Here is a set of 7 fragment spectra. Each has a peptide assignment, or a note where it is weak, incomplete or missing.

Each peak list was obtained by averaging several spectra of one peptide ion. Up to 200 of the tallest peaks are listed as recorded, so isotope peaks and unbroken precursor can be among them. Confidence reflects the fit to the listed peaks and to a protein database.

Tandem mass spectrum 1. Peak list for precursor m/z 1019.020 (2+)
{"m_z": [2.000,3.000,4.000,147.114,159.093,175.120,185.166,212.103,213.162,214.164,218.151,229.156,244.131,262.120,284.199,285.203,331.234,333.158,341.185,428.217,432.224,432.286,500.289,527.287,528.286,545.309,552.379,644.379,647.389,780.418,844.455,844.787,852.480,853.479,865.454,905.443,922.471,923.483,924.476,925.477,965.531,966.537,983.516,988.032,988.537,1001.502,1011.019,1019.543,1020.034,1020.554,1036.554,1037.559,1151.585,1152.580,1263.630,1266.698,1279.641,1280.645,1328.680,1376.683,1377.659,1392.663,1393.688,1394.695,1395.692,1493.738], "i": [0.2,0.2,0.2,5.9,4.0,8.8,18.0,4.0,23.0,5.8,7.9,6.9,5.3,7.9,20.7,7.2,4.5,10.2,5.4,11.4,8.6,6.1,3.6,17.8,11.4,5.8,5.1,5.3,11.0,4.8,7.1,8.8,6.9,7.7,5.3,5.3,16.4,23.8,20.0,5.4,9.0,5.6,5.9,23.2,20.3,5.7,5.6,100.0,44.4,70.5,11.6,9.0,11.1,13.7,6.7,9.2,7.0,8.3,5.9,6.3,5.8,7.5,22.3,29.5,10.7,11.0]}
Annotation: y1 (147.114) | y2 (218.151) | y3 (331.234) | y4 (432.286) | y9 (923.483) | y10 (1036.554) | y11 (1151.585) | y12 (1279.641) | y13 (1393.688) | b2 (213.162) | b3 (284.199) | b5 (545.309) | b6 (644.379) | b9 (1001.502) | y9-H2O (905.443) | y13-NH3 (1376.683) | b5-H2O (527.287) | b9-H2O (983.516) | b13-NH3 (1328.680) | a2 (185.166) | FN internal (262.120) | AFN internal (333.158) | AFNV internal (432.224) | b2 13C (214.164) | b3 13C (285.203) | b5-H2O 13C (528.286) | y9 13C (924.476) | y9 13C2 (925.477) | y10 13C (1037.559) | y11 13C (1152.580) | y12 13C (1280.645) | y13 13C (1394.695) | y13 13C2 (1395.692)
Match: VIAFNVNQDIGSSMQ[+0.9840]TLAK, 0.75 / VIAFNVN[+0.9840]QDIGSSMQTLAK, 0.25
Too few site-determining ions to place the modification firmly.

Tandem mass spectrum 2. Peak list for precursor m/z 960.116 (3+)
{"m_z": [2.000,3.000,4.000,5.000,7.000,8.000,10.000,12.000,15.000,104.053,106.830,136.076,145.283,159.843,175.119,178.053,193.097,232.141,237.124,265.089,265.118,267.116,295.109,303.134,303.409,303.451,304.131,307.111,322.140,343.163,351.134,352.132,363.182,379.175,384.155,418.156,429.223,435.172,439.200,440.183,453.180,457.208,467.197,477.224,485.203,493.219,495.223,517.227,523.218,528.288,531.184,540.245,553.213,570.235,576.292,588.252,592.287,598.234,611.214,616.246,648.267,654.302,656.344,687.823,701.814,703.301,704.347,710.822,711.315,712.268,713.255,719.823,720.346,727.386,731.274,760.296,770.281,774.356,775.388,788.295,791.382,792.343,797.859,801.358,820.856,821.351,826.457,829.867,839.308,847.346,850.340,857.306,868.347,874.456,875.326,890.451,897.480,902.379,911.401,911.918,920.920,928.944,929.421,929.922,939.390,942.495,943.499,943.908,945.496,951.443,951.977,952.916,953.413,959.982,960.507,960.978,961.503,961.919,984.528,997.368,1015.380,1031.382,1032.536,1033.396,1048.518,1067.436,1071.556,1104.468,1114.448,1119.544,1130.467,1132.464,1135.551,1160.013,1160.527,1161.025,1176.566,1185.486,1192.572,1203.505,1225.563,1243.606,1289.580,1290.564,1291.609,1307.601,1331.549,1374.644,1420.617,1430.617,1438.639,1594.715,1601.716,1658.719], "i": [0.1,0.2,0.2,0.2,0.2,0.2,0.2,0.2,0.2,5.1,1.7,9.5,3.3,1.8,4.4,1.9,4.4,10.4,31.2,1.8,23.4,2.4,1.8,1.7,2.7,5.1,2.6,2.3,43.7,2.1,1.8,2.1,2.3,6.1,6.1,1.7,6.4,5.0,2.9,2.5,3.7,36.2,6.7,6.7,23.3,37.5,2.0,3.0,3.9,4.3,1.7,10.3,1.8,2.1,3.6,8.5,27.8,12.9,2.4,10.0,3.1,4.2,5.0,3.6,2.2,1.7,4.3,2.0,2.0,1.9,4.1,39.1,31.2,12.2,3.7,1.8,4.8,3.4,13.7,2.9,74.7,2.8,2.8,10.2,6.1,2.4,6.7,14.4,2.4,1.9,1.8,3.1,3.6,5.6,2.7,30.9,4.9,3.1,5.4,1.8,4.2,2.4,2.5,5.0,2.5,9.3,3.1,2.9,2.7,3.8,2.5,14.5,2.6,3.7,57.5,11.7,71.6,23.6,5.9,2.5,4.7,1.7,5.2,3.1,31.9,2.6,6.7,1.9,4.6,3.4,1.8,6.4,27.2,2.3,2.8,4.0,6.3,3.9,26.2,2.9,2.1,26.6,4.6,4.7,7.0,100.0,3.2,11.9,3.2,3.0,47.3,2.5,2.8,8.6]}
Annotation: b2 (265.118) | b3 (322.140) | b4 (485.203) | b5 (616.246) | b6 (731.274) | b7 (788.295) | b8 (875.326) | b10 (1033.396) | b11 (1132.464) | b12 (1203.505) | b13 (1331.549) | b14 (1430.617) | b3-H2O (304.131) | b4-H2O (467.197) | b5-H2O (598.234) | b6-H2O (713.255) | b7-H2O (770.281) | b8-H2O (857.306) | b10-H2O (1015.380) | b11-H2O (1114.448) | b12-H2O (1185.486) | a2 (237.124) | a4 (457.208) | a5 (588.252) | a7 (760.296) | a11 (1104.468) | GSSA internal (303.134) | QVN[+0.9840] internal (343.163) | GYM internal (352.132) | YGY internal (384.155) | imm. M (104.053) | imm. Y (136.076)
Match: TYGYMN[+0.9840]GSSAVAQVN[+0.9840]MGRTVGIN[+0.9840]TRID, 0.50 / TYGYMN[+0.9840]GSSAVAQVN[+0.9840]MGRTVGINTR[+0.9840]ID, 0.20 / TYGYMN[+0.9840]GSSAVAQVNMGRTVGIN[+0.9840]TR[+0.9840]ID, 0.15
Too few site-determining ions to place the modification firmly.

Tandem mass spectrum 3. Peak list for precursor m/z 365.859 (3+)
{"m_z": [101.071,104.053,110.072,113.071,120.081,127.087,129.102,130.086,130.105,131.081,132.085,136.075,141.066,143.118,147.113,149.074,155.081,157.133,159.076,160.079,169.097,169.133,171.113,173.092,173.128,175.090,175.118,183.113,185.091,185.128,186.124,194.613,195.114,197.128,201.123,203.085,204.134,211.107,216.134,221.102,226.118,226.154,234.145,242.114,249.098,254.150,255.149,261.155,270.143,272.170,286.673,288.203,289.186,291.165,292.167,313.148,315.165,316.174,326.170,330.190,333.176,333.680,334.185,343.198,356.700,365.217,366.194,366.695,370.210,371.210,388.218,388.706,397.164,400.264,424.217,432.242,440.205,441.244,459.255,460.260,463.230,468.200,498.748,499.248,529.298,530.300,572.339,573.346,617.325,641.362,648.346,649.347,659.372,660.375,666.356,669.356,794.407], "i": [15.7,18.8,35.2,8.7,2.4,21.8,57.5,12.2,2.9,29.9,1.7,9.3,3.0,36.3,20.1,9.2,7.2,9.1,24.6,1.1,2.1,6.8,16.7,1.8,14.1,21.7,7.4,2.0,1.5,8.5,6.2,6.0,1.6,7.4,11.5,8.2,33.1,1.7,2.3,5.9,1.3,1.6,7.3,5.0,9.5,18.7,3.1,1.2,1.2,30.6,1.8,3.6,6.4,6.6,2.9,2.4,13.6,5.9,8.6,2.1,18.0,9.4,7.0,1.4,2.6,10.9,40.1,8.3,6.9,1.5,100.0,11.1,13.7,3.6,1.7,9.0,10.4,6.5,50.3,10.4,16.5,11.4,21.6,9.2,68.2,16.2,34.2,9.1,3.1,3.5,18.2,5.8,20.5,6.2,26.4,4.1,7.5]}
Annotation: y1 (147.113) | y2 (204.134) | y3 (333.176) | y4 (432.242) | y5 (529.298) | y6 (666.356) | y7 (794.407) | y8++ (463.230) | y9++ (498.748) | b2 (171.113) | y1-H2O (129.102) | y1-NH3 (130.086) | y2-H2O (186.124) | y3-H2O (315.165) | y6-H2O (648.346) | y7-H2O++ (388.706) | a2 (143.118) | PVE internal (326.170) | HPV internal (334.185) | MQH internal (397.164) | AMQH internal (468.200) | imm. Q (101.071) | imm. M (104.053) | imm. H (110.072) | y1-H2O 13C (130.105) | y3-H2O 13C (316.174) | y9++ 13C (499.248) | y5 13C (530.300) | y6-H2O 13C (649.347)
Match: VAMQHPVEGK, 0.99
Calculated mass: 1094.5543 Da

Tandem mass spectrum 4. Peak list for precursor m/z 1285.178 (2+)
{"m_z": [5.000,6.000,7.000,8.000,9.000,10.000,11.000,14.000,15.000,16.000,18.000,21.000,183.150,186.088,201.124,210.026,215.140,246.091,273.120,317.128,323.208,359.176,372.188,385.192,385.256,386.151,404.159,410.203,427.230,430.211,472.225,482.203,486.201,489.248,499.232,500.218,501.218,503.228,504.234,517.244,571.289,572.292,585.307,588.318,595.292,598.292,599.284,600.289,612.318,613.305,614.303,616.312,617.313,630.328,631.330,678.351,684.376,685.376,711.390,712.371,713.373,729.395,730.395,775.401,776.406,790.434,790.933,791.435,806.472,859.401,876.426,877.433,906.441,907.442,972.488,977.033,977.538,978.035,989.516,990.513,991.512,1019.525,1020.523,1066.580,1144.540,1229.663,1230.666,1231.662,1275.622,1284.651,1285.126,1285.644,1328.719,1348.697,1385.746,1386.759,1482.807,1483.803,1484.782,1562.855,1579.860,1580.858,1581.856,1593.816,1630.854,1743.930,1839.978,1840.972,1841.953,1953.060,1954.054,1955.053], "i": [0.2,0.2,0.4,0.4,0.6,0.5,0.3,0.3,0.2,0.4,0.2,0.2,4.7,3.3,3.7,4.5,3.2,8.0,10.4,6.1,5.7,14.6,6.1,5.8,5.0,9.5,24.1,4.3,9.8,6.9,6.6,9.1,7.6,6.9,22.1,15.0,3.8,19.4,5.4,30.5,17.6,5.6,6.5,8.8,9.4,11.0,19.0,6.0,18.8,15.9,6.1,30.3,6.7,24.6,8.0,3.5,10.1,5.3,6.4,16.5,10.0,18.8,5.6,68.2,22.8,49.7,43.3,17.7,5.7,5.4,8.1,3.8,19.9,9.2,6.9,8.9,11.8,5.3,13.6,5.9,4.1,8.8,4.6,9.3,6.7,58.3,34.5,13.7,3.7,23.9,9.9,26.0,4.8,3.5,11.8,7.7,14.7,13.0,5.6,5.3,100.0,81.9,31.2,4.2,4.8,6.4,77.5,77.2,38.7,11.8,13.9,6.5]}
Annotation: y6 (678.351) | y7 (775.401) | y8 (906.441) | y9 (1019.525) | y11 (1229.663) | y13 (1385.746) | y14 (1482.807) | y15 (1579.860) | y15++ (790.434) | y17 (1839.978) | y18 (1953.060) | y18++ (977.033) | y13-H2O++ (684.376) | b5-H2O (486.201) | b6-H2O (599.284) | b7-H2O (712.371) | b9-H2O (972.488) | LT internal (215.140) | b6-H2O 13C (600.289) | b7-H2O 13C (713.373) | y7 13C (776.406) | y15++ 13C (790.933) | y15++ 13C2 (791.435) | y8 13C (907.442) | y18++ 13C (977.538) | y18++ 13C2 (978.035) | y9 13C (1020.523) | y11 13C (1230.666) | y11 13C2 (1231.662) | y13 13C (1386.759) | y14 13C (1483.803) | y15 13C (1580.858) | y15 13C2 (1581.856) | y17 13C (1840.972) | y17 13C2 (1841.953) | y18 13C (1954.054) | y18 13C2 (1955.053)
Match: VSAN[+0.9840]MILPYPPGVPLLMPGEMLTK, 0.90
Calculated mass: 2568.3406 Da

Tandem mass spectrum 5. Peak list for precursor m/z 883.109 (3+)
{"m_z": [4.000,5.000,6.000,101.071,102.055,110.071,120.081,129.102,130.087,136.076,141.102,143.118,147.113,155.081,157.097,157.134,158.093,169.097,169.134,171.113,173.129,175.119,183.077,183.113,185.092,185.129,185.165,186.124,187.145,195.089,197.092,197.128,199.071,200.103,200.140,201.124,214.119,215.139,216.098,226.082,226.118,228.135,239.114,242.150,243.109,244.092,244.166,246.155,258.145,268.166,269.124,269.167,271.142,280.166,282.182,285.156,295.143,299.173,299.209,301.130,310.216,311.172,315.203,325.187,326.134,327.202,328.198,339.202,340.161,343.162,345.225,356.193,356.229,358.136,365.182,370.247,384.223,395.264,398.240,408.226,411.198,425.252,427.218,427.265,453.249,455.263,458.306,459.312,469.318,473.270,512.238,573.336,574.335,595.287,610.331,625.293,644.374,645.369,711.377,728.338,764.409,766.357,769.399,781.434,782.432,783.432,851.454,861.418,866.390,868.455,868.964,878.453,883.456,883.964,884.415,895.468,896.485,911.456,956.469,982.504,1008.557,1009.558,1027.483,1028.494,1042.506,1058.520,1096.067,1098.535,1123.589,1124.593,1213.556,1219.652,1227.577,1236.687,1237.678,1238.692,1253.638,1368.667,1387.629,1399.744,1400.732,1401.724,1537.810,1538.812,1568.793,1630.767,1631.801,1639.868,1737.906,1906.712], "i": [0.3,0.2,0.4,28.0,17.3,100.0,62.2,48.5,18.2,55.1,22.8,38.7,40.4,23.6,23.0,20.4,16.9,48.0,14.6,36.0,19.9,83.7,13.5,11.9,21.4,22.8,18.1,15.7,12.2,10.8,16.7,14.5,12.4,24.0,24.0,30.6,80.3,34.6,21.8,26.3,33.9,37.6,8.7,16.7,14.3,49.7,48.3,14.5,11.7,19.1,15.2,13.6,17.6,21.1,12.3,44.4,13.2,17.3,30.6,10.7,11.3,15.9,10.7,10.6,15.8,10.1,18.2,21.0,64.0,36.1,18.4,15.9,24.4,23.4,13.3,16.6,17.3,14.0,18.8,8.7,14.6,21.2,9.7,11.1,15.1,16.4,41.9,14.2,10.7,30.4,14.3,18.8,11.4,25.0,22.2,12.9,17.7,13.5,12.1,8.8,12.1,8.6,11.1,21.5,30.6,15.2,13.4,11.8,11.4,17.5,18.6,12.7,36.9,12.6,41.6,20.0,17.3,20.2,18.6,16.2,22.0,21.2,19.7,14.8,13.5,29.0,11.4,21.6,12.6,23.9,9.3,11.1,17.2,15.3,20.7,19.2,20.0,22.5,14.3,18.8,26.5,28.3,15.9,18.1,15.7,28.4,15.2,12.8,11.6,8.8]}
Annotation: y1 (175.119) | y2 (246.155) | y3 (345.225) | y4 (458.306) | y5 (573.336) | y6 (644.374) | y7 (781.434) | y8 (895.468) | y9 (1008.557) | y10 (1123.589) | y11 (1236.687) | y12 (1399.744) | y19++ (1096.067) | b2 (214.119) | b3 (343.162) | y1-NH3 (158.093) | y3-NH3 (328.198) | y7-NH3 (764.409) | y8-NH3 (878.453) | y11-NH3 (1219.652) | y11-NH3++ (610.331) | b2-NH3 (197.092) | b3-NH3 (326.134) | a2 (186.124) | NEN internal (358.136) | IN[+0.9840]PT internal (427.218) | imm. E (102.055) | imm. H (110.071) | imm. Y (136.076) | y4 13C (459.312) | y5 13C (574.335) | y6 13C (645.369) | y8 13C (896.485) | y9 13C (1009.558) | y11 13C (1237.678) | y11 13C2 (1238.692) | y12 13C (1400.732) | y12 13C2 (1401.724)
Match: VNENLDIN[+0.9840]PTHYLDINHADIVAR, 0.40 / VNENLDINPTHYLDIN[+0.9840]HADIVAR, 0.35 / VNEN[+0.9840]LDINPTHYLDINHADIVAR, 0.25
Too few site-determining ions to place the modification firmly.

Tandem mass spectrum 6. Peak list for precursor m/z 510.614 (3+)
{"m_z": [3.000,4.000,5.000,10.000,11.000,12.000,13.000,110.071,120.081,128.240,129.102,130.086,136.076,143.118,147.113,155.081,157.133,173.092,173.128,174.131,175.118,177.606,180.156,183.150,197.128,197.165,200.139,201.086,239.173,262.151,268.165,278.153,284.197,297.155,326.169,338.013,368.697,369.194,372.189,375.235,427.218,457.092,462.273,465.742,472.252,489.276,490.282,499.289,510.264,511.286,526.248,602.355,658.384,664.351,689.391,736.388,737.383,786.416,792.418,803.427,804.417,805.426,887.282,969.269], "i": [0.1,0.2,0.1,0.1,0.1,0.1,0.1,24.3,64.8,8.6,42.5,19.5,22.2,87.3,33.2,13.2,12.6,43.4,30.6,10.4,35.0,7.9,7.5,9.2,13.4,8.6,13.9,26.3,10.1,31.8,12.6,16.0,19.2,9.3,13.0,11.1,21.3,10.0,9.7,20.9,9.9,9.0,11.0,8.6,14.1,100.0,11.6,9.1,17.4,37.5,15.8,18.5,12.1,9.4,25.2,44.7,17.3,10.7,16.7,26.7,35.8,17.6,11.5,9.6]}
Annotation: y1 (175.118) | y2 (262.151) | y3 (375.235) | y4 (489.276) | y5 (602.355) | y6 (689.391) | y7 (804.417) | b3 (284.197) | y4-NH3 (472.252) | y7-H2O (786.416) | a2 (143.118) | GLNS internal (372.189) | y4 13C (490.282) | y7 13C (805.426)
Match: VALGLNSAN[+0.9840]SINISR, 0.50 / VALGLN[+0.9840]SANSINISR, 0.45
Too few site-determining ions to place the modification firmly.

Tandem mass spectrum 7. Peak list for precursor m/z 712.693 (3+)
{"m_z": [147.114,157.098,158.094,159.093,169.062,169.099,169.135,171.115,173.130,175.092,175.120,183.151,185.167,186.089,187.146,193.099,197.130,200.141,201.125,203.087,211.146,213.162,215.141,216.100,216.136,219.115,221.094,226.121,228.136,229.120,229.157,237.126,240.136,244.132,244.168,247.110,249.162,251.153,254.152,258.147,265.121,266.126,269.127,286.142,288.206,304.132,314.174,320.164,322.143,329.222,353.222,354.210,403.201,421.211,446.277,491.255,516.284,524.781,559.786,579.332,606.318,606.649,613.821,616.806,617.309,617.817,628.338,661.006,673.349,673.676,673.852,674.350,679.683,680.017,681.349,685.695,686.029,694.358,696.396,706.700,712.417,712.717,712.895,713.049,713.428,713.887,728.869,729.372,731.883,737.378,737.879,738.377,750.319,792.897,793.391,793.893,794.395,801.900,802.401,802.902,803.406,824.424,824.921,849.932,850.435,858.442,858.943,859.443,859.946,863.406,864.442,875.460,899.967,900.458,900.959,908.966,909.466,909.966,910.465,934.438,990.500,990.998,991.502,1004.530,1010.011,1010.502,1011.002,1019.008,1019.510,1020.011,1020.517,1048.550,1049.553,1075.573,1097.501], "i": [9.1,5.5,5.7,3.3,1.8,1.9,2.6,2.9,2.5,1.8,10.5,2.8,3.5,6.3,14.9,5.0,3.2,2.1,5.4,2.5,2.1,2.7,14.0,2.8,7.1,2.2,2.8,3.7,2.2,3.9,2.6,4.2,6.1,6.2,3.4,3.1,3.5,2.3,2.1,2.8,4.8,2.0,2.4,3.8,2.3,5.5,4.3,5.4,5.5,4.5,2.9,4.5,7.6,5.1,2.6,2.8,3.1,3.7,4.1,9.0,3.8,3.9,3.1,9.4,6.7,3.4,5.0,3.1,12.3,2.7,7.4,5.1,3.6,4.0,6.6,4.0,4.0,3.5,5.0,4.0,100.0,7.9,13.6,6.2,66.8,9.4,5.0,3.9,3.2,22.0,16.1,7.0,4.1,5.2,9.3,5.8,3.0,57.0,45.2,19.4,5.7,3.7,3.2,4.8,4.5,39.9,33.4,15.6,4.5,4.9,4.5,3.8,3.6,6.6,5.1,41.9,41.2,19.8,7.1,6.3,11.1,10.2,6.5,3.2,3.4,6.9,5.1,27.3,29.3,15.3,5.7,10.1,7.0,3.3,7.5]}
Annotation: y1 (175.120) | y5 (579.332) | y6 (694.358) | y8++ (491.255) | y9++ (559.786) | y10++ (616.806) | y11++ (673.349) | y12++ (737.378) | y13++ (801.900) | y14++ (858.442) | y15++ (908.966) | y15+++ (606.318) | y16++ (990.500) | y17++ (1019.008) | y17+++ (679.683) | b2 (157.098) | b3 (320.164) | b4 (421.211) | y1-NH3 (158.094) | y12-NH3++ (728.869) | y13-H2O++ (792.897) | y13-NH3++ (793.391) | y14-NH3++ (849.932) | y15-H2O++ (899.967) | y15-NH3++ (900.458) | y17-H2O++ (1010.011) | y17-NH3++ (1010.502) | b4-H2O (403.201) | b5-H2O (516.284) | parent-H2O+++ (706.700) | TI-CO internal (187.146) | GY-CO internal (193.099) | TI-H2O internal (197.130) | IN-CO internal (200.141) | TI internal (215.141) | GY internal (221.094) | IN internal (228.136) | YT-CO internal (237.126) | YT-H2O internal (247.110) | YT internal (265.121) | GYT-H2O internal (304.132) | GYT internal (322.143) | YT internal 13C (266.126) | y15+++ 13C (606.649) | y10++ 13C (617.309) | y10++ 13C2 (617.817) | y11++ 13C (673.852) | y11++ 13C2 (674.350) | y17+++ 13C (680.017) | y12-NH3++ 13C (729.372) | y12++ 13C (737.879) | y12++ 13C2 (738.377) | y13-NH3++ 13C (793.893) | y13-NH3++ 13C2 (794.395) | y13++ 13C (802.401) | y13++ 13C2 (802.902) | y13++ 13C3 (803.406) | y14-NH3++ 13C (850.435) | y14++ 13C (858.943) | y14++ 13C2 (859.443) | y14++ 13C3 (859.946) | y15-NH3++ 13C (900.959) | y15++ 13C (909.466) | y15++ 13C2 (909.966) | y15++ 13C3 (910.465) | y16++ 13C (990.998) | y16++ 13C2 (991.502) | y17-NH3++ 13C (1011.002) | y17++ 13C (1019.510) | y17++ 13C2 (1020.011) | y17++ 13C3 (1020.517)
Match: VGYTIEQINHMRDVFGTR, 0.99
Calculated mass: 2135.0582 Da

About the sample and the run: Origin (species): Escherichia coli. The data were collected using HCD fragmentation.